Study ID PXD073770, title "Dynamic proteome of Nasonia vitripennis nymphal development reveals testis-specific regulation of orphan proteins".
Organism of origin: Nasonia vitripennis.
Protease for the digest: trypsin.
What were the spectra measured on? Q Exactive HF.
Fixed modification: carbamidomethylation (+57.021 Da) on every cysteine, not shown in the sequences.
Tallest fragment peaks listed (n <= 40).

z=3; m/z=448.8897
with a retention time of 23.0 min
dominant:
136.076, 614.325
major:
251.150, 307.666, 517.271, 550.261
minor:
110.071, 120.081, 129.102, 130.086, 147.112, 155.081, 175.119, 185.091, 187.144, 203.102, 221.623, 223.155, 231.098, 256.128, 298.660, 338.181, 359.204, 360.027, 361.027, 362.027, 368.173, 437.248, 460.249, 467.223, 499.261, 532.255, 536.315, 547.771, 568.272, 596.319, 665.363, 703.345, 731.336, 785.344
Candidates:
  HLSETYPGTPSR	very high, 99%
Calculated mass: 1343.6470 Da
Precursor error: +0.2 ppm
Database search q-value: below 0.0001
Protein match: Serpin domain-containing protein (A0A7M7QHV4)
Location: 2204-2215
Precursor neutral mass: 1343.647 Da
Stretches of unproven order: H1-L2, P10-S11
Peaks accounted for: 136.076 imm Y, 614.325 y6, 307.666 y6^2, 517.271 y5, 550.261 b5-H2O, 251.150 b2, 359.204 y3, 110.071 imm H, 568.272 b5, 175.119 y1, 203.102 int. ET-CO, 298.660 y6-H2O^2, 155.081 int. PG, 596.319 y6-H2O, 467.223 b4, 231.098 int. ET, 731.336 b6, 223.155 a2, 499.261 y5-H2O, 338.181 b3, 460.249 y4, 221.623 y4-H2O^2, 256.128 int. PGT, 703.345 a6, 185.091 int. PS